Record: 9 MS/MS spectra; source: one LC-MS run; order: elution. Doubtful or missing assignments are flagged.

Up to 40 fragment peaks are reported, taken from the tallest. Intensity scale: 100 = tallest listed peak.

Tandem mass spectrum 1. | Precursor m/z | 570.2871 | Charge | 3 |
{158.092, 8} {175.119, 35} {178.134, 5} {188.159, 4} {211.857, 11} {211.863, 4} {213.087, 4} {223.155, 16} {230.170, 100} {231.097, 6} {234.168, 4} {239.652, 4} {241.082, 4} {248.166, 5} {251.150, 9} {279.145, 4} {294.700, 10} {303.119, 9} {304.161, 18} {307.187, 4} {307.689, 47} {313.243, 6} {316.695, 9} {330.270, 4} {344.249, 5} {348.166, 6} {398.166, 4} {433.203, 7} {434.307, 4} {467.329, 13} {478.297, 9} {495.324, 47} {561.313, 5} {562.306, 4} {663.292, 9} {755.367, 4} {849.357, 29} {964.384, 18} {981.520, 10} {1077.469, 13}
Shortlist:
1. (tmt)-KHHLDGETEEER (likely)
2. K(tmt)HHLDGETEEER (unlikely)
The doubt is over which residue is modified.
From protein: Glutathione S-transferase Mu 1 (Gstm1, P10649)
Protein positions: 83-94
Observed mass: 1707.839 Da
Annotated peaks for the first candidate:
{158.092, 8} [y_1-NH3] {175.119, 35} [y_1] {178.134, 5} [?] {188.159, 4} [?] {211.857, 11} [?] {211.863, 4} [?] {213.087, 4} [int. ET-H2O] {223.155, 16} [int. HL-CO] {230.170, 100} [whole tag] {231.097, 6} [int. ET] {234.168, 4} [?] {239.652, 4} [b_2-NH3++] {241.082, 4} [?] {248.166, 5} [b_2++] {251.150, 9} [int. HL] {279.145, 4} [?] {294.700, 10} [?] {303.119, 9} [?] {304.161, 18} [y_2] {307.187, 4} [?] {307.689, 47} [b_3-H2O++] {313.243, 6} [?] {316.695, 9} [b_3++] {330.270, 4} [a_1] {344.249, 5} [?] {348.166, 6} [?] {398.166, 4} [?] {433.203, 7} [y_3] {434.307, 4} [?] {467.329, 13} [a_2] {478.297, 9} [b_2-NH3] {495.324, 47} [b_2] {561.313, 5} [?] {562.306, 4} [?] {663.292, 9} [y_5] {755.367, 4} [?] {849.357, 29} [y_7] {964.384, 18} [y_8] {981.520, 10} [?] {1077.469, 13} [y_9]

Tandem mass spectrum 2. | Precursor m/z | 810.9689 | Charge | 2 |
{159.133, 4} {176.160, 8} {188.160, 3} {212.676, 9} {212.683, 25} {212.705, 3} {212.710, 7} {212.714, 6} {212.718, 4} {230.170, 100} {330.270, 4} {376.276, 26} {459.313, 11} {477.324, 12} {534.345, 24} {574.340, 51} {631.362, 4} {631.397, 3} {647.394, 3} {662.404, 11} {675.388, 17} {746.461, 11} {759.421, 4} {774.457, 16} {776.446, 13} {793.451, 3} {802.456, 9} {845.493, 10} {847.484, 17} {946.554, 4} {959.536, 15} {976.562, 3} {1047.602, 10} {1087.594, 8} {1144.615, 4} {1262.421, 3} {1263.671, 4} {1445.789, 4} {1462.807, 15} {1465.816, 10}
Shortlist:
1. K(tmt)TDTVANQGTK(tmt) (confident)
Formula: C63[13C]8H123N17[15N]2O23
Precursor error: -1.0 ppm
Explained intensity: 77%
Backbone bonds with an ion: 10 of 10
From protein: Ribosome-binding protein 1 (Rrbp1, Q99PL5)
Protein positions: 742-752
Observed mass: 1619.923 Da
Annotated peaks:
{159.133, 4} [?] {176.160, 8} [?] {188.160, 3} [?] {212.676, 9} [?] {212.683, 25} [?] {212.705, 3} [?] {212.710, 7} [?] {212.714, 6} [?] {212.718, 4} [?] {230.170, 100} [whole tag] {330.270, 4} [a_1] {376.276, 26} [y_1] {459.313, 11} [b_2] {477.324, 12} [y_2] {534.345, 24} [y_3] {574.340, 51} [b_3] {631.362, 4} [?] {631.397, 3} [?] {647.394, 3} [a_4] {662.404, 11} [y_4] {675.388, 17} [b_4] {746.461, 11} [a_5] {759.421, 4} [y_5-NH3] {774.457, 16} [b_5] {776.446, 13} [y_5] {793.451, 3} [?] {802.456, 9} [precursor-NH3++] {845.493, 10} [b_6] {847.484, 17} [y_6] {946.554, 4} [y_7] {959.536, 15} [b_7] {976.562, 3} [?] {1047.602, 10} [y_8] {1087.594, 8} [b_8] {1144.615, 4} [b_9] {1262.421, 3} [?] {1263.671, 4} [y_10] {1445.789, 4} [?] {1462.807, 15} [?] {1465.816, 10} [?]

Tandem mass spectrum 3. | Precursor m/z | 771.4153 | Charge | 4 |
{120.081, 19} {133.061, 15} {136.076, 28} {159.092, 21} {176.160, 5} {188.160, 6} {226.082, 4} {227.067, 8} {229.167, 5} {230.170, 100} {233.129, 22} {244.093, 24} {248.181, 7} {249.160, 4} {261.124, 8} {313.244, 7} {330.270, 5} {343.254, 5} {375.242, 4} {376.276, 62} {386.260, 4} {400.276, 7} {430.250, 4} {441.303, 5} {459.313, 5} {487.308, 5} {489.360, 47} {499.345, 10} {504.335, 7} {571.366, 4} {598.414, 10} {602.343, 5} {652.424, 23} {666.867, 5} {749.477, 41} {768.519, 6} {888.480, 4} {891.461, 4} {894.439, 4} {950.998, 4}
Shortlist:
1. DQWTK(tmt)YEEDK(tmt)FYLEPYLK(tmt) (probable)
Formula: C138[13C]12H219N26[15N]3O40
Precursor error: +0.4 ppm
Explained intensity: 76%
Backbone bonds with an ion: 7 of 17
From protein: Cytochrome b-c1 complex subunit 7 (Uqcrb, Q9D855)
Protein positions: 79-96
Observed mass: 3081.632 Da
Annotated peaks:
{120.081, 19} [imm F] {133.061, 15} [?] {136.076, 28} [imm Y] {159.092, 21} [imm W] {176.160, 5} [?] {188.160, 6} [?] {226.082, 4} [b_2-H2O] {227.067, 8} [b_2-NH3] {229.167, 5} [?] {230.170, 100} [whole tag] {233.129, 22} [int. PY-CO] {244.093, 24} [b_2] {248.181, 7} [?] {249.160, 4} [?] {261.124, 8} [int. PY] {313.244, 7} [?] {330.270, 5} [?] {343.254, 5} [?] {375.242, 4} [y_4++] {376.276, 62} [y_1] {386.260, 4} [?] {400.276, 7} [?] {430.250, 4} [?] {441.303, 5} [int. TK(tmt)-H2O] {459.313, 5} [int. TK(tmt)] {487.308, 5} [?] {489.360, 47} [y_2] {499.345, 10} [?] {504.335, 7} [?] {571.366, 4} [?] {598.414, 10} [?] {602.343, 5} [?] {652.424, 23} [y_3] {666.867, 5} [?] {749.477, 41} [y_4] {768.519, 6} [?] {888.480, 4} [b_5] {891.461, 4} [b_10++] {894.439, 4} [?] {950.998, 4} [?]

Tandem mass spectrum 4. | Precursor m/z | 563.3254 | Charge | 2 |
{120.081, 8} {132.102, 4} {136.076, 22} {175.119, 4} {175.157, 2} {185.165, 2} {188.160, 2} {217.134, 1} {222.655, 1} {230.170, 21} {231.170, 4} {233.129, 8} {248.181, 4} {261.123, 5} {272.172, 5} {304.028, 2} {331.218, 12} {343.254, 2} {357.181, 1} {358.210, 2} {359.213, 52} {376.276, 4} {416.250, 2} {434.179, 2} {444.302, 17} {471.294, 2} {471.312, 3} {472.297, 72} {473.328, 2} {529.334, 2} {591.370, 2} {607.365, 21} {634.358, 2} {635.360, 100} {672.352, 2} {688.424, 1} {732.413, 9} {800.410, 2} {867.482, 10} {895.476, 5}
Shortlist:
1. (tmt)-EIYPYVI (confident)
Formula: C53[13C]4H85N8[15N]O14
Precursor error: +3.7 ppm
Explained intensity: 86%
Backbone bonds with an ion: 6 of 6
From protein: Cytochrome c oxidase subunit 5A, mitochondrial (Cox5a, P12787)
Protein positions: 117-123
Observed mass: 1124.636 Da
Cleavage: one end was not made by the enzyme
Annotated peaks:
{120.081, 8} [?] {132.102, 4} [y_1] {136.076, 22} [imm Y] {175.119, 4} [?] {175.157, 2} [?] {185.165, 2} [?] {188.160, 2} [?] {217.134, 1} [?] {222.655, 1} [?] {230.170, 21} [whole tag] {231.170, 4} [y_2] {233.129, 8} [int. YP-CO] {248.181, 4} [?] {261.123, 5} [int. YP] {272.172, 5} [?] {304.028, 2} [?] {331.218, 12} [a_1] {343.254, 2} [?] {357.181, 1} [?] {358.210, 2} [?] {359.213, 52} [b_1] {376.276, 4} [?] {416.250, 2} [?] {434.179, 2} [?] {444.302, 17} [a_2] {471.294, 2} [?] {471.312, 3} [?] {472.297, 72} [b_2] {473.328, 2} [?] {529.334, 2} [?] {591.370, 2} [?] {607.365, 21} [a_3] {634.358, 2} [?] {635.360, 100} [b_3] {672.352, 2} [?] {688.424, 1} [?] {732.413, 9} [b_4] {800.410, 2} [?] {867.482, 10} [a_5] {895.476, 5} [b_5]

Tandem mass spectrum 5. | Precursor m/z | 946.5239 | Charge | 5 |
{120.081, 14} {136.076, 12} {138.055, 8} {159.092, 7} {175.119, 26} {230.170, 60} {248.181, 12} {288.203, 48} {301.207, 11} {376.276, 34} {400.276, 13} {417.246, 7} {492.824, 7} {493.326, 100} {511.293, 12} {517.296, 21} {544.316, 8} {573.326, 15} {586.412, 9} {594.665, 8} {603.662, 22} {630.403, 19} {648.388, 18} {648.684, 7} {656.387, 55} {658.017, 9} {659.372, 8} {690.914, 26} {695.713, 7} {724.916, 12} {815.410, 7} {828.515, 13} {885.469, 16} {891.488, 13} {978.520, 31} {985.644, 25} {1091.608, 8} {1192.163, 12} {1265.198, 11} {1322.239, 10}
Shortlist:
1. (tmt)-AVLK(tmt)DPNDHTVC(cam)YLLFANQSEK(tmt)DILLRPELEELR via the M+2 peak (likely)
2. (tmt)-AVLK(tmt)DPNDHTVC(cam)YLLFAN(deam)QSEK(tmt)DILLRPELEELR via the M+1 peak (unlikely)
Either deamidation, or the instrument picked a heavier isotope.
From protein: NADH-cytochrome b5 reductase 3 (Cyb5r3, Q9DCN2)
Protein positions: 193-226
Observed mass: 4727.583 Da (M+2 peak)
Annotated peaks for the first candidate:
{120.081, 14} [imm F] {136.076, 12} [imm Y] {138.055, 8} [?] {159.092, 7} [?] {175.119, 26} [y_1] {230.170, 60} [whole tag] {248.181, 12} [?] {288.203, 48} [y_2] {301.207, 11} [b_1] {376.276, 34} [?] {400.276, 13} [b_2] {417.246, 7} [y_3] {492.824, 7} [?] {493.326, 100} [b_5++] {511.293, 12} [?] {517.296, 21} [b_10+++] {544.316, 8} [?] {573.326, 15} [?] {586.412, 9} [?] {594.665, 8} [?] {603.662, 22} [b_12+++] {630.403, 19} [?] {648.388, 18} [?] {648.684, 7} [?] {656.387, 55} [b_8++] {658.017, 9} [b_13+++] {659.372, 8} [y_5] {690.914, 26} [y_11++] {695.713, 7} [b_14+++] {724.916, 12} [b_9++] {815.410, 7} [?] {828.515, 13} [?] {885.469, 16} [y_7] {891.488, 13} [?] {978.520, 31} [?] {985.644, 25} [b_5] {1091.608, 8} [?] {1192.163, 12} [?] {1265.198, 11} [y_19++] {1322.239, 10} [?]

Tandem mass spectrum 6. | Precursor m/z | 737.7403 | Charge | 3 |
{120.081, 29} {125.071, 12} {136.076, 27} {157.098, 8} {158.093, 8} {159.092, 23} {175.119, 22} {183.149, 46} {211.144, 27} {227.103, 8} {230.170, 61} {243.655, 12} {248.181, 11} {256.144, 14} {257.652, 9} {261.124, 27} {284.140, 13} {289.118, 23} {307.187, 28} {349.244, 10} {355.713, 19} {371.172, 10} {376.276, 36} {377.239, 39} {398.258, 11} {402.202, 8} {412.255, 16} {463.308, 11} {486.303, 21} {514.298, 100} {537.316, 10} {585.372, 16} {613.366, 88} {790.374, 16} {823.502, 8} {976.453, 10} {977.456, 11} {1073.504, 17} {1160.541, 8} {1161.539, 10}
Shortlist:
1. (tmt)-FHVPLLLSPWSYTTYR via the M+2 peak (confident)
Formula: C105[13C]4H158N23[15N]O25
Explained intensity: 80%
Backbone bonds with an ion: 10 of 15
From protein: 5-hydroxyisourate hydrolase (Urah, Q9CRB3)
Protein positions: 101-116
Observed mass: 2210.199 Da (M+2 peak)
Annotated peaks:
{120.081, 29} [imm F] {125.071, 12} [?] {136.076, 27} [imm Y] {157.098, 8} [?] {158.093, 8} [y_1-NH3] {159.092, 23} [imm W] {175.119, 22} [y_1] {183.149, 46} [int. PL-CO] {211.144, 27} [int. PL] {227.103, 8} [?] {230.170, 61} [whole tag] {243.655, 12} [?] {248.181, 11} [?] {256.144, 14} [int. PW-CO] {257.652, 9} [b_2++] {261.124, 27} [?] {284.140, 13} [int. PW] {289.118, 23} [?] {307.187, 28} [b_3++] {349.244, 10} [a_1] {355.713, 19} [b_4++] {371.172, 10} [int. SPW] {376.276, 36} [?] {377.239, 39} [b_1] {398.258, 11} [?] {402.202, 8} [?] {412.255, 16} [b_5++] {463.308, 11} [?] {486.303, 21} [a_2] {514.298, 100} [b_2] {537.316, 10} [?] {585.372, 16} [a_3] {613.366, 88} [b_3] {790.374, 16} [y_6] {823.502, 8} [b_5] {976.453, 10} [y_7] {977.456, 11} [y_7 13C] {1073.504, 17} [y_8] {1160.541, 8} [y_9] {1161.539, 10} [y_9 13C]

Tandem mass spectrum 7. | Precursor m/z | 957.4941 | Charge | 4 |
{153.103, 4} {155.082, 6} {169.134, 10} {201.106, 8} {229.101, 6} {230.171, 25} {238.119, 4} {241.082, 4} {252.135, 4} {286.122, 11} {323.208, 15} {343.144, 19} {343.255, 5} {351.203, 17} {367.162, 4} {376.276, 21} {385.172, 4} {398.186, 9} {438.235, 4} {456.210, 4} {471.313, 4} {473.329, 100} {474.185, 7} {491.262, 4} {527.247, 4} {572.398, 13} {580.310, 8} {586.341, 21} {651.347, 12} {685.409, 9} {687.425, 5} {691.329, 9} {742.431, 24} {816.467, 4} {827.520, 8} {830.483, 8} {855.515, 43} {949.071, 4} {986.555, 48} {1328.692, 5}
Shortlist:
1. (tmt)-IQDVGLMPMGGMVP(ox)GPVSAAAPASEAAEEEDVPK(tmt) via the M+2 peak (possible)
2. (tmt)-IQDVGLMPMGGM(ox)VPGPVSAAAPASEAAEEEDVPK(tmt) via the M+2 peak (unlikely)
The doubt is over which residue is modified.
Observed mass: 3825.947 Da (M+2 peak)
Annotated peaks for the first candidate:
{153.103, 4} [?] {155.082, 6} [int. GP] {169.134, 10} [?] {201.106, 8} [int. MP-CO] {229.101, 6} [int. MP] {230.171, 25} [whole tag] {238.119, 4} [?] {241.082, 4} [?] {252.135, 4} [?] {286.122, 11} [int. PMG] {323.208, 15} [?] {343.144, 19} [int. PMGG] {343.255, 5} [b_1] {351.203, 17} [?] {367.162, 4} [?] {376.276, 21} [y_1] {385.172, 4} [int. PASE] {398.186, 9} [?] {438.235, 4} [?] {456.210, 4} [int. PASEA] {471.313, 4} [b_2] {473.329, 100} [y_2] {474.185, 7} [int. PMGGM] {491.262, 4} [?] {527.247, 4} [int. PASEAA] {572.398, 13} [y_3] {580.310, 8} [?] {586.341, 21} [b_3] {651.347, 12} [?] {685.409, 9} [b_4] {687.425, 5} [y_4] {691.329, 9} [?] {742.431, 24} [b_5] {816.467, 4} [y_5] {827.520, 8} [a_6] {830.483, 8} [?] {855.515, 43} [b_6] {949.071, 4} [?] {986.555, 48} [b_7] {1328.692, 5} [b_11]

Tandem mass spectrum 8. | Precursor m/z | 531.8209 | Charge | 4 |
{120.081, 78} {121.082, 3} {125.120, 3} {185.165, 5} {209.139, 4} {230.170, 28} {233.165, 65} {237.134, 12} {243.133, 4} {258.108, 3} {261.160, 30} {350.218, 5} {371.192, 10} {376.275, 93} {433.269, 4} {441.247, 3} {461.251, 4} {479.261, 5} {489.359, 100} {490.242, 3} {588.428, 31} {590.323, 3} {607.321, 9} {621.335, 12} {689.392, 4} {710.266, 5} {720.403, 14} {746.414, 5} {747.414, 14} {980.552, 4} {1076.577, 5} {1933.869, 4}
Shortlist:
1. LFLEQIHVLENSLVLK(tmt) (probable)
Formula: C97[13C]4H167N22[15N]O26
Precursor error: -0.6 ppm
Explained intensity: 83%
Backbone bonds with an ion: 6 of 15
Observed mass: 2123.254 Da
Annotated peaks:
{120.081, 78} [imm F] {121.082, 3} [?] {125.120, 3} [?] {185.165, 5} [?] {209.139, 4} [int. HV-CO] {230.170, 28} [whole tag] {233.165, 65} [a_2] {237.134, 12} [int. HV] {243.133, 4} [int. LE] {258.108, 3} [int. EQ] {261.160, 30} [b_2] {350.218, 5} [int. IHV] {371.192, 10} [int. LEQ] {376.275, 93} [y_1] {433.269, 4} [?] {441.247, 3} [b_7++] {461.251, 4} [?] {479.261, 5} [int. HVLE] {489.359, 100} [y_2] {490.242, 3} [?] {588.428, 31} [y_3] {590.323, 3} [?] {607.321, 9} [?] {621.335, 12} [?] {689.392, 4} [?] {710.266, 5} [?] {720.403, 14} [?] {746.414, 5} [?] {747.414, 14} [?] {980.552, 4} [b_8] {1076.577, 5} [?] {1933.869, 4} [?]

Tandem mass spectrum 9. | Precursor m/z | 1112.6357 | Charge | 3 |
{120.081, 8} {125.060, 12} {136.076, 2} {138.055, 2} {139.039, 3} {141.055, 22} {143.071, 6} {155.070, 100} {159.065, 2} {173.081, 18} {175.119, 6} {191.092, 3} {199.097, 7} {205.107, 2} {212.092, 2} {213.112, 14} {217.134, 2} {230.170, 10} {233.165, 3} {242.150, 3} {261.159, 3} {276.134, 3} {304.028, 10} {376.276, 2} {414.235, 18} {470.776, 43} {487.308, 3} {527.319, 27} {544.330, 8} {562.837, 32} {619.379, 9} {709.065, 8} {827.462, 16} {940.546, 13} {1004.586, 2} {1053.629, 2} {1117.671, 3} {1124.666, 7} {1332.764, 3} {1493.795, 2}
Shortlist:
1. (tmt)-ASVGPWLLALFIFVVC(cam)GSAIFQIIQSIR via the M+1 peak (probable)
Formula: C157[13C]4H253N36[15N]O37S
Explained intensity: 18%
Backbone bonds with an ion: 10 of 27
From protein: Stress-associated endoplasmic reticulum protein 1 (Serp1, Q9Z1W5)
Protein positions: 36-63
Observed mass: 3334.885 Da (M+1 peak)
Annotated peaks:
{120.081, 8} [imm F] {125.060, 12} [?] {136.076, 2} [?] {138.055, 2} [?] {139.039, 3} [?] {141.055, 22} [?] {143.071, 6} [?] {155.070, 100} [?] {159.065, 2} [?] {173.081, 18} [?] {175.119, 6} [y_1] {191.092, 3} [?] {199.097, 7} [?] {205.107, 2} [?] {212.092, 2} [?] {213.112, 14} [?] {217.134, 2} [?] {230.170, 10} [whole tag] {233.165, 3} [?] {242.150, 3} [?] {261.159, 3} [?] {276.134, 3} [?] {304.028, 10} [?] {376.276, 2} [?] {414.235, 18} [?] {470.776, 43} [?] {487.308, 3} [b_3] {527.319, 27} [?] {544.330, 8} [b_4] {562.837, 32} [?] {619.379, 9} [?] {709.065, 8} [?] {827.462, 16} [b_6] {940.546, 13} [b_7] {1004.586, 2} [y_8] {1053.629, 2} [b_8] {1117.671, 3} [y_9] {1124.666, 7} [b_9] {1332.764, 3} [y_12] {1493.795, 2} [?]

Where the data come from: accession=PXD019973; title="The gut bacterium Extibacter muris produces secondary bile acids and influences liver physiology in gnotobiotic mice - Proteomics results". Source organism: Mus musculus. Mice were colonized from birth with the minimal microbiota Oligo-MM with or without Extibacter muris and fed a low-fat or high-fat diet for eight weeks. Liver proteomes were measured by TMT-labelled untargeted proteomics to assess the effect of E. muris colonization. Sample details: material: liver. Proteolysis was carried out with trypsin. The experiment used Q Exactive HF as its mass spectrometer.